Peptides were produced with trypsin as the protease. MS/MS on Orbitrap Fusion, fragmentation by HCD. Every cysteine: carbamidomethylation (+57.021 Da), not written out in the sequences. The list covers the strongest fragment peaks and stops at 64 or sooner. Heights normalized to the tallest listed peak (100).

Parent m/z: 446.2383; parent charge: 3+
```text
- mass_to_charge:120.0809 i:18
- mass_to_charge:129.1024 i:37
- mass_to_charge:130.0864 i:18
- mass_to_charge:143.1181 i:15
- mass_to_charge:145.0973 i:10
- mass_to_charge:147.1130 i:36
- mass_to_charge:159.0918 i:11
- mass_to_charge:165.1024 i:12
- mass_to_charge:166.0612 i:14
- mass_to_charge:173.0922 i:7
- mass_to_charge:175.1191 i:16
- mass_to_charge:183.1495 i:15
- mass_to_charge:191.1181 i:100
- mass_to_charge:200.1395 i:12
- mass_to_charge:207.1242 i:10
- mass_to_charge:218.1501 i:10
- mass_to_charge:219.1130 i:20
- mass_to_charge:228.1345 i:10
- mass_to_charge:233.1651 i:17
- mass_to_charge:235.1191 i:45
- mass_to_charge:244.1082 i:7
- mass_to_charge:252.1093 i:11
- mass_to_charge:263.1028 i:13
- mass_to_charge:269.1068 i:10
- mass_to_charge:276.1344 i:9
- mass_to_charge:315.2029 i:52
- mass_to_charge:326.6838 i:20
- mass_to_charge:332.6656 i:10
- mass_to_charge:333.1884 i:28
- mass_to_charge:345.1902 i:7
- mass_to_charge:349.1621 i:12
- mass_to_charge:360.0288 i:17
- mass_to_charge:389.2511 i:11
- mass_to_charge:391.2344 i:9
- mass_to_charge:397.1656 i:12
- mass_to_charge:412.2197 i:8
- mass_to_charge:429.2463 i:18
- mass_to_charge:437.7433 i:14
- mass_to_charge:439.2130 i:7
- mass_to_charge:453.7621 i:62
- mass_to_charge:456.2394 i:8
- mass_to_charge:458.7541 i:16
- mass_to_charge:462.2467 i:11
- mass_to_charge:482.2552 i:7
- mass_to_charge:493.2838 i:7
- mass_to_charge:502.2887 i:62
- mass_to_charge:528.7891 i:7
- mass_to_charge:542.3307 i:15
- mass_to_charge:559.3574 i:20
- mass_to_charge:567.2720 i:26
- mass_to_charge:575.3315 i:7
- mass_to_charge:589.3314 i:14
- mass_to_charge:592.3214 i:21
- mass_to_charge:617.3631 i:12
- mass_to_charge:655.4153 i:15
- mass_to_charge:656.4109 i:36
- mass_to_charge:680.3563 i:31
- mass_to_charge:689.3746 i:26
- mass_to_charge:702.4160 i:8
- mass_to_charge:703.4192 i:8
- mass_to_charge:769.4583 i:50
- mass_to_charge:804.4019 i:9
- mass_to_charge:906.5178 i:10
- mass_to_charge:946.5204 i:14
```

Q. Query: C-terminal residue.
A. It is lysine (K).

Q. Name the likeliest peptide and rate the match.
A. AFDPHNILNPAK
Chance of being right: 99%

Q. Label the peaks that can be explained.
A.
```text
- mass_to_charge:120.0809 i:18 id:Imm-F
- mass_to_charge:129.1024 i:37 id:y1-H2O+
- mass_to_charge:130.0864 i:18 id:y1-NH3+
- mass_to_charge:143.1181 i:15 id:?
- mass_to_charge:145.0973 i:10 id:?
- mass_to_charge:147.1130 i:36 id:y1+
- mass_to_charge:159.0918 i:11 id:?
- mass_to_charge:165.1024 i:12 id:?
- mass_to_charge:166.0612 i:14 id:?
- mass_to_charge:173.0922 i:7 id:?
- mass_to_charge:175.1191 i:16 id:?
- mass_to_charge:183.1495 i:15 id:?
- mass_to_charge:191.1181 i:100 id:a2+
- mass_to_charge:200.1395 i:12 id:y2-H2O+
- mass_to_charge:207.1242 i:10 id:int. PH-CO
- mass_to_charge:218.1501 i:10 id:y2+
- mass_to_charge:219.1130 i:20 id:b2+
- mass_to_charge:228.1345 i:10 id:int. NI
- mass_to_charge:233.1651 i:17 id:?
- mass_to_charge:235.1191 i:45 id:int. PH
- mass_to_charge:244.1082 i:7 id:?
- mass_to_charge:252.1093 i:11 id:int. HN
- mass_to_charge:263.1028 i:13 id:int. FD
- mass_to_charge:269.1068 i:10 id:?
- mass_to_charge:276.1344 i:9 id:?
- mass_to_charge:315.2029 i:52 id:y3+
- mass_to_charge:326.6838 i:20 id:?
- mass_to_charge:332.6656 i:10 id:?
- mass_to_charge:333.1884 i:28 id:?
- mass_to_charge:345.1902 i:7 id:?
- mass_to_charge:349.1621 i:12 id:int. PHN
- mass_to_charge:360.0288 i:17 id:?
- mass_to_charge:389.2511 i:11 id:?
- mass_to_charge:391.2344 i:9 id:?
- mass_to_charge:397.1656 i:12 id:?
- mass_to_charge:412.2197 i:8 id:y4-NH3+
- mass_to_charge:429.2463 i:18 id:y4+
- mass_to_charge:437.7433 i:14 id:?
- mass_to_charge:439.2130 i:7 id:?
- mass_to_charge:453.7621 i:62 id:y8++
- mass_to_charge:456.2394 i:8 id:?
- mass_to_charge:458.7541 i:16 id:?
- mass_to_charge:462.2467 i:11 id:int. PHNI
- mass_to_charge:482.2552 i:7 id:?
- mass_to_charge:493.2838 i:7 id:?
- mass_to_charge:502.2887 i:62 id:y9++
- mass_to_charge:528.7891 i:7 id:?
- mass_to_charge:542.3307 i:15 id:y5+
- mass_to_charge:559.3574 i:20 id:?
- mass_to_charge:567.2720 i:26 id:?
- mass_to_charge:575.3315 i:7 id:int. PHNIL
- mass_to_charge:589.3314 i:14 id:?
- mass_to_charge:592.3214 i:21 id:?
- mass_to_charge:617.3631 i:12 id:?
- mass_to_charge:655.4153 i:15 id:y6+
- mass_to_charge:656.4109 i:36 id:?
- mass_to_charge:680.3563 i:31 id:?
- mass_to_charge:689.3746 i:26 id:int. PHNILN
- mass_to_charge:702.4160 i:8 id:?
- mass_to_charge:703.4192 i:8 id:?
- mass_to_charge:769.4583 i:50 id:y7+
- mass_to_charge:804.4019 i:9 id:?
- mass_to_charge:906.5178 i:10 id:y8+
- mass_to_charge:946.5204 i:14 id:?
```
Probable second peptide in the scan: AVMHQIPILASR [z=3] - y1+ 175.1191, y3+ 333.1884, b4+ 439.2130, y5+ 559.3574, b5+ 567.2720, y6+ 656.4109, b6+ 680.3563